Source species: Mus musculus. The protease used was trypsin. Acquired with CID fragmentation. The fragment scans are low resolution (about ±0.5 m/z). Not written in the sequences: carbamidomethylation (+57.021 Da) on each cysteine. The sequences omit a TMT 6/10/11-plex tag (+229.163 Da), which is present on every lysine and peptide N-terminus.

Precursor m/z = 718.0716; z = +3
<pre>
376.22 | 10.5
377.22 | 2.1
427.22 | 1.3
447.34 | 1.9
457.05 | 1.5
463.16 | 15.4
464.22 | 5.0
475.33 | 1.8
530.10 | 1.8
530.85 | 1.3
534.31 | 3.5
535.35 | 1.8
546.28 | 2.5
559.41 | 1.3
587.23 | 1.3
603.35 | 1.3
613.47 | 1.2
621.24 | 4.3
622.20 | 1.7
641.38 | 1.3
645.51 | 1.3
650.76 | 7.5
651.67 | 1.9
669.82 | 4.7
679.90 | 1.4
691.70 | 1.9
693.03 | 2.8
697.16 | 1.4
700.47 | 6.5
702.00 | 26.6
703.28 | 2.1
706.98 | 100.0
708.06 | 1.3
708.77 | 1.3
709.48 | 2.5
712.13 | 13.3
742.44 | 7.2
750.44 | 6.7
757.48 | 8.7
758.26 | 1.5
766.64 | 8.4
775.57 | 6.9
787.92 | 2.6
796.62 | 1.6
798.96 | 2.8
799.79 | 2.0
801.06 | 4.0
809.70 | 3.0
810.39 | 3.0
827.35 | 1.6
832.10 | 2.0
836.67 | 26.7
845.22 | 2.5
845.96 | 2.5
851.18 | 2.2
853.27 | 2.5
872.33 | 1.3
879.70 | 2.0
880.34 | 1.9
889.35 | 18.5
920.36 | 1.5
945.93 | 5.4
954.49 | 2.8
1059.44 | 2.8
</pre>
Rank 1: VALQFTGLGGQTESASK [very high, 99%]
Mods: only the fixed ones; Precursor neutral mass: 2151.193 Da; Stretches of unproven order: V1-T6, G7-L8, G9-T12
Matched peaks:
<pre>
376.22 | 10.5 y1
377.22 | 2.1 y1 isotope
427.22 | 1.3 unassigned
447.34 | 1.9 unassigned
457.05 | 1.5 unassigned
463.16 | 15.4 y2
464.22 | 5.0 y2 isotope
475.33 | 1.8 unassigned
530.10 | 1.8 unassigned
530.85 | 1.3 unassigned
534.31 | 3.5 y3
535.35 | 1.8 unassigned
546.28 | 2.5 unassigned
559.41 | 1.3 unassigned
587.23 | 1.3 unassigned
603.35 | 1.3 unassigned
613.47 | 1.2 unassigned
621.24 | 4.3 y4
622.20 | 1.7 y4 isotope
641.38 | 1.3 unassigned
645.51 | 1.3 unassigned
650.76 | 7.5 unassigned
651.67 | 1.9 unassigned
669.82 | 4.7 unassigned
679.90 | 1.4 unassigned
691.70 | 1.9 unassigned
693.03 | 2.8 unassigned
697.16 | 1.4 unassigned
700.47 | 6.5 unassigned
702.00 | 26.6 b12++
703.28 | 2.1 unassigned
706.98 | 100.0 unassigned
708.06 | 1.3 unassigned
708.77 | 1.3 unassigned
709.48 | 2.5 unassigned
712.13 | 13.3 prec-H2O+++
742.44 | 7.2 unassigned
750.44 | 6.7 y5
757.48 | 8.7 b13-H2O++
758.26 | 1.5 unassigned
766.64 | 8.4 b13++
775.57 | 6.9 unassigned
787.92 | 2.6 unassigned
796.62 | 1.6 unassigned
798.96 | 2.8 unassigned
799.79 | 2.0 unassigned
801.06 | 4.0 unassigned
809.70 | 3.0 unassigned
810.39 | 3.0 unassigned
827.35 | 1.6 unassigned
832.10 | 2.0 unassigned
836.67 | 26.7 b15-H2O++
845.22 | 2.5 unassigned
845.96 | 2.5 unassigned
851.18 | 2.2 unassigned
853.27 | 2.5 unassigned
872.33 | 1.3 unassigned
879.70 | 2.0 unassigned
880.34 | 1.9 unassigned
889.35 | 18.5 b6
920.36 | 1.5 unassigned
945.93 | 5.4 unassigned
954.49 | 2.8 unassigned
1059.44 | 2.8 b8
</pre>